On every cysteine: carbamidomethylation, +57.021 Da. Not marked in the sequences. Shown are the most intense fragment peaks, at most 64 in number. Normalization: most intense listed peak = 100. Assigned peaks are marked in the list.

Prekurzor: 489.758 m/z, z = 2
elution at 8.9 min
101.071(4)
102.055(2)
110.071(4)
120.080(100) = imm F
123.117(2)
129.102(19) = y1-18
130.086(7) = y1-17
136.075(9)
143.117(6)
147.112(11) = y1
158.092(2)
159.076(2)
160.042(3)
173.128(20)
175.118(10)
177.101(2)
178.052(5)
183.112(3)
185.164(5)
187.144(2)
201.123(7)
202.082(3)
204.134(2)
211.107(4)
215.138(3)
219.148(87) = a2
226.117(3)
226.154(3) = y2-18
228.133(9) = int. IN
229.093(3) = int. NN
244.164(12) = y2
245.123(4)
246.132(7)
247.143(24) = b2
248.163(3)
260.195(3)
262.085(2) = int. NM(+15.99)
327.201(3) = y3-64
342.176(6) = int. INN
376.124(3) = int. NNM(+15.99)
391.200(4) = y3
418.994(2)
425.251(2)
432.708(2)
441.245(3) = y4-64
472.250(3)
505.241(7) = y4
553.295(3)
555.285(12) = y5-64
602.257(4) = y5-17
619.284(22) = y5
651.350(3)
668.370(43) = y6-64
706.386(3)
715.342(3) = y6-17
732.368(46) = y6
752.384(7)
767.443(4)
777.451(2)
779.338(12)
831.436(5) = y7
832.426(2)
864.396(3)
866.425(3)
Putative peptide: FVINNM(+15.99)PK [firm, 99%]
Modified residues: oxidation on M6 | Calculated mass: 977.5004 Da | Explained intensity: 72% | Protein: Drebrin-like protein (abpE-1, Q557J6) | Protein positions: 69-76 | Residues whose order the peaks leave open: none

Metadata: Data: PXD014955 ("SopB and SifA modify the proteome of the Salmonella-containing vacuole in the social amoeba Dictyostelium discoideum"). The study's record names Dictyostelium discoideum and Salmonella enterica subsp. enterica serovar Typhimurium str. 14028S. Sample details: fraction: gel slice 4. Proteolysis: trypsin. The peptide ions were fragmented by HCD; the mass spectrometer was Q Exactive.